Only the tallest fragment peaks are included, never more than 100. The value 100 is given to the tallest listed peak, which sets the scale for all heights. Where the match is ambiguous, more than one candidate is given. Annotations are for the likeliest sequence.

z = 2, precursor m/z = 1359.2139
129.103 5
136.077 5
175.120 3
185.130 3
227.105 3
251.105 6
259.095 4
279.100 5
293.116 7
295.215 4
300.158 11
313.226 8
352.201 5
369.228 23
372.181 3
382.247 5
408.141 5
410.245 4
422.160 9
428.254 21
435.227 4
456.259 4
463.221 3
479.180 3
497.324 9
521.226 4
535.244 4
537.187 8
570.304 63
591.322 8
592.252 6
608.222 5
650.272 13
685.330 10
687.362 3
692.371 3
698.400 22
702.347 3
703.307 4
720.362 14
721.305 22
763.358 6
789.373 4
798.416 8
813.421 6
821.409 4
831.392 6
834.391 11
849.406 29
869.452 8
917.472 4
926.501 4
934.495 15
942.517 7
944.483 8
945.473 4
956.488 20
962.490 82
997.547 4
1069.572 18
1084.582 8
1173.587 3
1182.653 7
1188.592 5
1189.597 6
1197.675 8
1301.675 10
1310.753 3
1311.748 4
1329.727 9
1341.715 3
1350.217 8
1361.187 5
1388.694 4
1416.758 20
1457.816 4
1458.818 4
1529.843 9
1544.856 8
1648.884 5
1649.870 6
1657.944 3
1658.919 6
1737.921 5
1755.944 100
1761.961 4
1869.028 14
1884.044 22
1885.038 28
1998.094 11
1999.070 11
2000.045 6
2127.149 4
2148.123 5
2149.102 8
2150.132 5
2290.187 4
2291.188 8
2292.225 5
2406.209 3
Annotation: y_17 (1755.94), b_8 (962.49), y_6 (570.30), b_7 (849.41), y_3 (369.23), b_4 (428.25), y_14 (1416.76), y_10 (956.49), y_11 (1069.57), a_8 (934.50), y_18 (1869.03), b_6 (720.36), int(ALD) (300.16), y_7 (685.33), b_11 (1301.68), y_13 (1329.73), int(YEE) (422.16), y_15 (1529.84), y_9 (869.45), int(DYEE) (537.19), parent-H2O²⁺ (1350.22), y_21 iso1 (2291.19), y_8 (798.42), b_3 (313.23), b_8-H2O (944.48), b_5 (591.32), y_12 (1182.65), int(YE) (293.12), int(DY-CO) (251.11), b_7-H2O (831.39), b_10 iso1 (1189.60), y_17-H2O (1737.92), imm(Y) (136.08), b_10 (1188.59), y_3-NH3 (352.20), b_19 (2148.12), int(DY) (279.10), int(DYE) (408.14), b_4-H2O (410.25), int(LDYE) (521.23), a_7 (821.41), b_12 (1388.69), y_18-NH3²⁺ (926.50), b_3-H2O (295.22), y_21 (2290.19), int(EE) (259.10), y_4 (456.26), int(YEEL) (535.24), b_8-NH3 (945.47), int(ALDY) (463.22), y_1 (175.12), int(PE) (227.11), int(EEL) (372.18), int(AL) (185.13), a_6 (692.37), b_6-H2O (702.35)
Assignment: KALDYEELPELSFILSALDGGSPPR
Match confidence: 99%
PTMs: none; Formula: C123H193N29O40; Theoretical neutral mass: 2716.3960 Da; Precursor mass error: +6.4 ppm; Share of listed intensity explained: 68%; Cleavages seen: 19 of 24; Source protein: Protocadherin beta-11 (PCDHB11, Q9Y5F2); Location: 198-222

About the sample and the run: Material from Homo sapiens was analysed. The spectra were recorded with HCD fragmentation.